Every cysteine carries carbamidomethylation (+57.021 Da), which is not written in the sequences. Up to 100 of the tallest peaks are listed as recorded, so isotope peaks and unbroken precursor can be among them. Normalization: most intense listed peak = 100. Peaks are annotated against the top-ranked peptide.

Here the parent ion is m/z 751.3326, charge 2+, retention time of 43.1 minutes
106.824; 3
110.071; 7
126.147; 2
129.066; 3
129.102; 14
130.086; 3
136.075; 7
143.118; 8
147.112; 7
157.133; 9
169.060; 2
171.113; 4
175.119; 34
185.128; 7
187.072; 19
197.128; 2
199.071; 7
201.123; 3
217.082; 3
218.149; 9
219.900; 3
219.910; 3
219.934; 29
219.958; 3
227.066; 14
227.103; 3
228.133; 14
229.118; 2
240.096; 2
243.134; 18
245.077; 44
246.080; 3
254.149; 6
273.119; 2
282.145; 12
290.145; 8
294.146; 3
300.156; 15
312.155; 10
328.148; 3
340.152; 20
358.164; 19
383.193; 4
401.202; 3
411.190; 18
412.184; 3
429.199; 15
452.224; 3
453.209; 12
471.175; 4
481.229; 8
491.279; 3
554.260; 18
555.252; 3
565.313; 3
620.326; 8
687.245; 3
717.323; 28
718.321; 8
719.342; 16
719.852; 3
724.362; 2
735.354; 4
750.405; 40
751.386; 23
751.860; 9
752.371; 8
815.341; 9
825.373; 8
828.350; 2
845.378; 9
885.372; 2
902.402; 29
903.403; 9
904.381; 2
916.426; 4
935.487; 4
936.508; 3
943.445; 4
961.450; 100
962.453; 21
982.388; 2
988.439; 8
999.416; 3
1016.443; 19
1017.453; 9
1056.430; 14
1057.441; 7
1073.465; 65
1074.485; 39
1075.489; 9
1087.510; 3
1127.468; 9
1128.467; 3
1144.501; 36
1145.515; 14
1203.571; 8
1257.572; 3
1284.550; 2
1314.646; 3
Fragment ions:
m/z 175.119: y1
m/z 290.145: y2
m/z 453.209: y3
m/z 554.260: y4
m/z 717.323: y5
m/z 845.378: y6
m/z 902.402: y7
m/z 1016.443: y8
m/z 1073.465: y9
m/z 1144.501: y10
m/z 245.077: b2
m/z 358.164: b3
m/z 429.199: b4
m/z 273.119: y2-NH3
m/z 828.350: y6-NH3
m/z 885.372: y7-NH3
m/z 999.416: y8-NH3
m/z 1056.430: y9-NH3
m/z 1127.468: y10-NH3
m/z 227.066: b2-H2O
m/z 340.152: b3-H2O
m/z 411.190: b4-H2O
m/z 217.082: a2
m/z 401.202: a4
m/z 129.066: internal AG
m/z 157.133: internal LA-CO
m/z 185.128: internal LA
m/z 201.123: internal DL-CO
m/z 229.118: internal DL
m/z 136.075: immonium Y
m/z 246.080: b2 isotope
m/z 718.321: y5 isotope
m/z 903.403: y7 isotope
m/z 1017.453: y8 isotope
m/z 1057.441: y9-NH3 isotope
m/z 1128.467: y10-NH3 isotope
m/z 1145.515: y10 isotope
Best match: EDLAGNGQYTYDR - secure
Mods: none
Monoisotopic mass: 1500.6481 Da
Precursor mass error: +1.7 ppm
Cleavages seen: 11 of 12
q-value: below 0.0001
From protein: Isoleucine--tRNA ligase, cytoplasmic (IleRS, Q8MSW0)
Precursor neutral mass: 1500.651 Da
Likely interfering peptide: EGLELPEDESEKK, charge 2, m/z 751.86; its peaks: y1 147.112, b2 187.072, b3 300.156, y4 491.279, y5 620.326, y6 735.354, y8 961.450, y10 1203.571

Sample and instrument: The sample analysed here came from Drosophila melanogaster. Conditions of this sample: material: flight muscle. The protein sample was treated with trypsin for digestion. The instrument in this experiment was Q Exactive HF; ions were fragmented by HCD.